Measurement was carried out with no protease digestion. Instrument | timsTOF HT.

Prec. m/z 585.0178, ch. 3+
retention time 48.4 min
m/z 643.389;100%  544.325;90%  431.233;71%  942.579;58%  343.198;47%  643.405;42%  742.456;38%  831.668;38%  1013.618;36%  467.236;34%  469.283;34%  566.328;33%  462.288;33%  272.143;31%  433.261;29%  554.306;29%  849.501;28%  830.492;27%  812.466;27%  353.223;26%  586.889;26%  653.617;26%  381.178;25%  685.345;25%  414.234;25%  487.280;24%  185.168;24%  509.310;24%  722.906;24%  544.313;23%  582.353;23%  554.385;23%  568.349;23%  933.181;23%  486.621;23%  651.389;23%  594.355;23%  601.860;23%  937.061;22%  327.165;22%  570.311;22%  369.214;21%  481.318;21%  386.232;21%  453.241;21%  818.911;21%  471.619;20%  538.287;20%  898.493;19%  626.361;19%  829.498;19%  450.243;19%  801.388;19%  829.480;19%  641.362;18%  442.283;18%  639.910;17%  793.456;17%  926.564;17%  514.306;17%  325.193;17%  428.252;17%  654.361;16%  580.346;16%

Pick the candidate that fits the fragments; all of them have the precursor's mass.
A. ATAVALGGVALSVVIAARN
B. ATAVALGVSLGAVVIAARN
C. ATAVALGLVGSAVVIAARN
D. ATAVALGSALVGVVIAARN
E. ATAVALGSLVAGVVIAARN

A, peptide ATAVALGGVALSVVIAARN.

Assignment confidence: 99%
Matched peaks:
325.193	b4-H2O
343.198	b4
414.234	b5
431.233	y4
509.310	b6-H2O
544.325	y5
566.328	b7-H2O
626.361	y6-NH3
641.362	b8
643.389	y6
742.456	y7
793.456	b10-H2O
812.466	y8-NH3
829.480	y8
942.579	y9
1013.618	y10